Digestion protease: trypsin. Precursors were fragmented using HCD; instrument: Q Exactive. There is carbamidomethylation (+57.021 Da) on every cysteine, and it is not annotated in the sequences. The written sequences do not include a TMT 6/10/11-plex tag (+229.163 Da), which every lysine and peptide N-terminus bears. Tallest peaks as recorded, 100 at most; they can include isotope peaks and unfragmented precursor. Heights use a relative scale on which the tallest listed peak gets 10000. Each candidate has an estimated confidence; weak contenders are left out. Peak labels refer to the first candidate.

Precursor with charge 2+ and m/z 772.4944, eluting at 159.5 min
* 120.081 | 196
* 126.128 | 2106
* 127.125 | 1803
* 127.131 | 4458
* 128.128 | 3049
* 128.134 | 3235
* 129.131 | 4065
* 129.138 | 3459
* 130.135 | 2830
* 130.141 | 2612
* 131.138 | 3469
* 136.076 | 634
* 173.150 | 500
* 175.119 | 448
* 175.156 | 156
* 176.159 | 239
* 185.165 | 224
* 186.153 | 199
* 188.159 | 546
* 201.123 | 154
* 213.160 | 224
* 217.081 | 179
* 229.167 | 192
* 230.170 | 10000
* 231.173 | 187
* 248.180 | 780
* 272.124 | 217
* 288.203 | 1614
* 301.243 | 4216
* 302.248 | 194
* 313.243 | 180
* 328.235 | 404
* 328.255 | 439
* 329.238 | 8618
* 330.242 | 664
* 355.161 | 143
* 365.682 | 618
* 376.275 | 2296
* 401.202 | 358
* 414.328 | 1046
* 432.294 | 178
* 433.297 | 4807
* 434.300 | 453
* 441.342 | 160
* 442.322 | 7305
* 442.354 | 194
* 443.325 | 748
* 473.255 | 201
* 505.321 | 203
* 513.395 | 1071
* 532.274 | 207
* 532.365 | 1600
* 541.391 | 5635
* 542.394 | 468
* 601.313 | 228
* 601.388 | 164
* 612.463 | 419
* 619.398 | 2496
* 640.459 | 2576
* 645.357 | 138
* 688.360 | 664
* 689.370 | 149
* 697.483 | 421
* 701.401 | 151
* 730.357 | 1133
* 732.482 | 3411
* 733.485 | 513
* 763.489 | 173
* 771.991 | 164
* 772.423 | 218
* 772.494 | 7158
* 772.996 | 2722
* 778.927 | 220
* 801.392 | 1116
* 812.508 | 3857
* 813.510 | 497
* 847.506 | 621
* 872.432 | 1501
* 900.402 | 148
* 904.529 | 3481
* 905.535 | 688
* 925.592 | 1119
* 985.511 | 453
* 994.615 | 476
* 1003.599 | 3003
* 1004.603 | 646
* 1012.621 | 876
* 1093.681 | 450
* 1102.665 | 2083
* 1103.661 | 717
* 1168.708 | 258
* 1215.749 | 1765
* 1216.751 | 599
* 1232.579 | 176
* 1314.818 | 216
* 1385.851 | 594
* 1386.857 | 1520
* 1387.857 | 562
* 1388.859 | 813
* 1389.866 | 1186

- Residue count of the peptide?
  The peptide is 11 residues long.

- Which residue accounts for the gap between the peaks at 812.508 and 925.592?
  The match is leucine or isoleucine (L/I): gap 113.084, residue mass 113.084.

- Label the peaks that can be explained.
  126.128,reporter ion
127.125,reporter ion
127.131,reporter ion
128.128,reporter ion
128.134,reporter ion
129.131,reporter ion
129.138,reporter ion
130.135,reporter ion
130.141,reporter ion
131.138,reporter ion
185.165,internal IV-CO
201.123,internal LS
213.160,internal IV
230.170,whole tag
231.173,whole tag isotope
272.124,internal VGD
301.243,a_1
302.248,a_1 isotope
329.238,b_1
330.242,b_1 isotope
376.275,y_1
414.328,a_2
433.297,y_2
434.300,y_2 isotope
442.322,b_2
443.325,b_2 isotope
513.395,a_3
532.365,y_3
541.391,b_3
542.394,b_3 isotope
601.388,y_4-H2O
612.463,a_4
619.398,y_4
640.459,b_4
697.483,b_5
732.482,y_5
733.485,y_5 isotope
763.489,precursor-H2O++
772.494,precursor++
772.996,precursor++ isotope
812.508,b_6
813.510,b_6 isotope
847.506,y_6
904.529,y_7
905.535,y_7 isotope
925.592,b_7
994.615,b_8-H2O
1003.599,y_8
1004.603,y_8 isotope
1012.621,b_8
1093.681,b_9-H2O
1102.665,y_9
1103.661,y_9 isotope
1168.708,b_10
1215.749,y_10
1216.751,y_10 isotope

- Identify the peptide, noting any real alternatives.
  VIVVGDLSVGK
Chance of being right: 99%